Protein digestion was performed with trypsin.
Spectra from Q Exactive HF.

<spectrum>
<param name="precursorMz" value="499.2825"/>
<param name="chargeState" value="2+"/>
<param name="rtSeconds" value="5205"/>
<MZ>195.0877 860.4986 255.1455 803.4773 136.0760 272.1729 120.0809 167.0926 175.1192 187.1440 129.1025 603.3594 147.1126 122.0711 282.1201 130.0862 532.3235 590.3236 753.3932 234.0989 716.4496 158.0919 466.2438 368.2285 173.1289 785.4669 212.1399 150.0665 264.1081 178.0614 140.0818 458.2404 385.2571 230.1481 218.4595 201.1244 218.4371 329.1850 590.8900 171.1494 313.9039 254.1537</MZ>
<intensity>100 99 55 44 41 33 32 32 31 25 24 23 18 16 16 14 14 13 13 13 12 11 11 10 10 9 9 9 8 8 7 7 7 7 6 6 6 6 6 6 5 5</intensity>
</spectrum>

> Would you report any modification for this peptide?
The answer is no.

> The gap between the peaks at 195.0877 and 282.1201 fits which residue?
Gap: 87.0324 | Match: serine (S) | Residue mass: 87.0320

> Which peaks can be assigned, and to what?
175.1192 y1
272.1729 y2
385.2571 y3
532.3235 y4
603.3594 y5
716.4496 y6
803.4773 y7
860.4986 y8
195.0877 b2
282.1201 b3
466.2438 b5
158.0919 y1-17
255.1455 y2-17
368.2285 y3-17
785.4669 y7-18
264.1081 b3-18
167.0926 a2
173.1289 int. SL-28
201.1244 int. SL
329.1850 int. GSLA
120.0809 Imm-F

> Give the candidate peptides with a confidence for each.
#1 HGSLAFLPR [secure]

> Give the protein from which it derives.
Large ribosomal subunit protein uL3 (rpl3, Q8NKF4), residues 11 to 19.

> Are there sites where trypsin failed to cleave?
There are none.

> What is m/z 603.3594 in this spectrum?
The ion at m/z 603.3594 is y5, corresponding to the last 5 residues (AFLPR), charge 1+.